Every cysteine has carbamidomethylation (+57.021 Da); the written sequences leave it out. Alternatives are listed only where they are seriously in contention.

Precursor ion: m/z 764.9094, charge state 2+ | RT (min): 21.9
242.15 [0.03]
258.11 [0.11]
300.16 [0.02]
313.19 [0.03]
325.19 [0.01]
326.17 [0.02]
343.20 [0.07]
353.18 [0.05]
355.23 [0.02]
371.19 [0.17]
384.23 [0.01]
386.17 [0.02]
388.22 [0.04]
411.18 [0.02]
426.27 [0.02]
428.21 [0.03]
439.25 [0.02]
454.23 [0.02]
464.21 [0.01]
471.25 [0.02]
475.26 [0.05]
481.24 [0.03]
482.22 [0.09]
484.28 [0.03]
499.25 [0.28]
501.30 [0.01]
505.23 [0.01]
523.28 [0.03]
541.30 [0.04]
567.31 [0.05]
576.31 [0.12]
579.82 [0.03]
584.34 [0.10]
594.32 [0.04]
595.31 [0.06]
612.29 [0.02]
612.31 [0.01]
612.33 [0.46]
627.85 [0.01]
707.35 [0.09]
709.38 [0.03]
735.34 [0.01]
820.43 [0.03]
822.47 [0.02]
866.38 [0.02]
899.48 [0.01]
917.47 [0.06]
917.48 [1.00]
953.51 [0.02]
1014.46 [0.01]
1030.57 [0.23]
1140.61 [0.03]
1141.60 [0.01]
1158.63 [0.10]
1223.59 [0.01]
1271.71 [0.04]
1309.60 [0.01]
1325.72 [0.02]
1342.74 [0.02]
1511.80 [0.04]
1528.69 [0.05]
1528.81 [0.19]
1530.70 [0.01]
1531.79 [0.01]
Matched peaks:
475.26  y4
576.31  y5
707.35  y6
820.43  y7
917.48  y8
1030.57  y9
1158.63  y10
579.82  y10++
1271.71  y11
1342.74  y12
258.11  b3
371.19  b4
499.25  b5
612.33  b6
709.38  b7
822.47  b8
953.51  b9
899.48  y8-H2O
1140.61  y10-H2O
627.85  y11-NH3++
1325.72  y12-NH3
353.18  b4-H2O
481.24  b5-H2O
482.22  b5-NH3
594.32  b6-H2O
595.31  b6-NH3
343.20  a4
471.25  a5
584.34  a6
1528.81  p
242.15  internal LQ
300.16  internal DAL
313.19  internal ALQ
355.23  internal LQL
426.27  internal ALQL
428.21  internal DALQ
Candidate sequences:
* ADALQLPLMTSVNR	99%
Modifications: none
Chemical formula: C65H113N19O21S
Calculated monoisotopic mass: 1527.8079 Da
Precursor error: -2.4 ppm
Share of listed intensity explained: 85%
Backbone bonds with an ion: 9 of 13
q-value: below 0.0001
Organism: Akkermansia muciniphila
Apparently also in the isolation window: M(+15.99)ASPLFMMVDSGAR (2+), giving y5 505.23, y7 735.34, y8 866.38, y11 1223.59

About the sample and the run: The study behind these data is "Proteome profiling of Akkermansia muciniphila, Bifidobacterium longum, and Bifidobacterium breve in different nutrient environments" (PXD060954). Organism(s): Akkermansia muciniphila ATCC BAA-835. Digestion: trypsin. The mass spectrometer was timsTOF Pro.